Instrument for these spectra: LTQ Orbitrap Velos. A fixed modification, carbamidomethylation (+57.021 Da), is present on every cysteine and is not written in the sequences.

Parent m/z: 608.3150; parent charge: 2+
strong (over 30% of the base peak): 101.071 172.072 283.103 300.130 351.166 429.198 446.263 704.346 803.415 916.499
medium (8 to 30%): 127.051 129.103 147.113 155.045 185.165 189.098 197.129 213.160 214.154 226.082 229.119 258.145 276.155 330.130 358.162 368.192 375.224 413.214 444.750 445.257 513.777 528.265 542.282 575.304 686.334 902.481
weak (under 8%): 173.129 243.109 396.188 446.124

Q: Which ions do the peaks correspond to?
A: 916.499 (y7), 276.155 (y2), 258.145 (y2-H2O), 147.113 (y1), 129.103 (y1-H2O), 413.214 (y3), 396.188 (y3-NH3)

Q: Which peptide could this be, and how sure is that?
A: EK(ac)LNLYHEK
Confidence in the match: 90%
Other contenders: (ac)-EKLNLYHEK (confidence 10%)
Positional isomers that this scan does not fully resolve.

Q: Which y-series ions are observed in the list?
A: y1, y2, y3 and y7.

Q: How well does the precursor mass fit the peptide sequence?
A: We calculate m/z 608.3220, so the error is -11.6 ppm.

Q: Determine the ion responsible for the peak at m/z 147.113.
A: For m/z 147.113, the assignment is y1: the last residue (K), charge 1+.